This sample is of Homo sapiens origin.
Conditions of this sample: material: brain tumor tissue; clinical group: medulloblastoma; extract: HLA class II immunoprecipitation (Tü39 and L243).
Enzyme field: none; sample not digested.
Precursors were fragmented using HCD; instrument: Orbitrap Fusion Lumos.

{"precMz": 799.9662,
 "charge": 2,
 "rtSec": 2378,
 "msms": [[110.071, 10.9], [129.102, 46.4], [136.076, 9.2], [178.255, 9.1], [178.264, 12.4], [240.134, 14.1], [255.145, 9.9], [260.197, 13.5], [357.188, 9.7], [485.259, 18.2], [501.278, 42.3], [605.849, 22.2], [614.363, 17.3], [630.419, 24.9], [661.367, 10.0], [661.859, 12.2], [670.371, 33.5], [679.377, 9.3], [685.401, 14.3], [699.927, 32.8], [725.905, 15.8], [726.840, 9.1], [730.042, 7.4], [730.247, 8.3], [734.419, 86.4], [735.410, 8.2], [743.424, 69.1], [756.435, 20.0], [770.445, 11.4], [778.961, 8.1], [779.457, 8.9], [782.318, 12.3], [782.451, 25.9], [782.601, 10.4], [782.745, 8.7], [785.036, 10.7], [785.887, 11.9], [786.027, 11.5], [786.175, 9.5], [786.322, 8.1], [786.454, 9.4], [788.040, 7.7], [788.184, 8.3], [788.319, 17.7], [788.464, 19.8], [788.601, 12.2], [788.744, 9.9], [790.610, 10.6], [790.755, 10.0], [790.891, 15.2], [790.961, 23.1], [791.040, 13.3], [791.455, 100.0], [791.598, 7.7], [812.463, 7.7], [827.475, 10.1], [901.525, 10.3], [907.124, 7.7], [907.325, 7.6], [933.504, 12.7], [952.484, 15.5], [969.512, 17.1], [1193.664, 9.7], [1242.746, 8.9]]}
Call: AEREIVRDIKEKL [confident, 99%]
Modified residues: none | Formula: C69H123N21O22 | Mass error: +1.7 ppm | Matched intensity: 41% | Stretches of unproven order: A1-E2, E4-D8, I9-K10
Identified fragments: 260.197: y2 +KL, 630.419: y5 +IKE, 1242.746: y10, 699.927: y11++ +R, 357.188: b3 +AER, 969.512: b8, 485.259: b8++, 605.849: b10++ +IK, 670.371: b11++ +E, 734.419: b12++ +K, 952.484: b8-NH3, 1193.664: b10-NH3, 661.367: b11-H2O++, 661.859: b11-NH3++, 725.905: b12-NH3++, 790.961: parent-H2O++, 791.455: parent-NH3++